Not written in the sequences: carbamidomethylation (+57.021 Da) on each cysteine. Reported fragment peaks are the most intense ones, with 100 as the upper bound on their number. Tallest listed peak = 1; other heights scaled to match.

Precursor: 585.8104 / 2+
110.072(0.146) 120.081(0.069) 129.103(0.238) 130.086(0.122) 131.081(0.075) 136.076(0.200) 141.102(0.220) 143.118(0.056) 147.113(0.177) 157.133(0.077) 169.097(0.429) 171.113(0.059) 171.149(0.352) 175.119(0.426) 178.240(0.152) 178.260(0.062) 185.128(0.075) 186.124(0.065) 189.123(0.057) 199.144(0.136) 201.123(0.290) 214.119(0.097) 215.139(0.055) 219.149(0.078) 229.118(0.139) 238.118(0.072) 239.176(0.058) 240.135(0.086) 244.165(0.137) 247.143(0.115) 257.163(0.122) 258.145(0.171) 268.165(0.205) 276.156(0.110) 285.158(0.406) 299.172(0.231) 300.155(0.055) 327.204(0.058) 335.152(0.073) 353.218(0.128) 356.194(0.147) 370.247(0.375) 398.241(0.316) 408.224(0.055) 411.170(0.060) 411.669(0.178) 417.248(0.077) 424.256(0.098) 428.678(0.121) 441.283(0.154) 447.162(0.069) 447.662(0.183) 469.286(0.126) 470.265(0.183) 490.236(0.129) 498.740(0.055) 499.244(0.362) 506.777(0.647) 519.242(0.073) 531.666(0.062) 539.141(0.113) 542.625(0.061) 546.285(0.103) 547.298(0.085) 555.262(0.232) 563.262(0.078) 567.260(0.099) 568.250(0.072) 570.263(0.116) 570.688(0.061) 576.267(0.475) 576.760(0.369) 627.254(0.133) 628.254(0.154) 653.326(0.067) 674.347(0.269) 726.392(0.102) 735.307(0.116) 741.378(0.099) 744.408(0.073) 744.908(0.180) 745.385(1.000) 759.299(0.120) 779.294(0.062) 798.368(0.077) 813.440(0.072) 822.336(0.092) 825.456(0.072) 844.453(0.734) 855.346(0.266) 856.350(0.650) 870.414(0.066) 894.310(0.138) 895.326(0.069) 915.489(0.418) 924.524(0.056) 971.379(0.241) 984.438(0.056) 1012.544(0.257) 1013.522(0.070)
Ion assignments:
| m/z | ion |
|---|---|
| 131.081 | a2 |
| 175.119 | y1 |
| 238.118 | b3-H2O |
| 268.165 | PAV internal |
| 299.172 | VAQ internal |
| 408.224 | b5-H2O |
| 417.248 | y3 |
| 506.777 | y9^2 |
| 546.285 | y4 |
| 674.347 | y5 |
| 745.385 | y6 |
| 844.453 | y7 |
| 915.489 | y8 |
| 1012.544 | y9 |
Assignment: GTPAVAQELER - 0.99
Molecular formula: C49H83N15O18; Monoisotopic mass: 1169.6041 Da; Precursor mass error: +1.9 ppm; Bonds covered: 8 of 10; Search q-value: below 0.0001; Order not fixed by the main ion series: G1-T2, L9-E10

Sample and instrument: Sample organism: Moorella thermoacetica ATCC 39073. Sample details: strain: ATCC 39073. Peptides were generated by digestion with trypsin. Instrument = Orbitrap Fusion Lumos; fragmentation = HCD.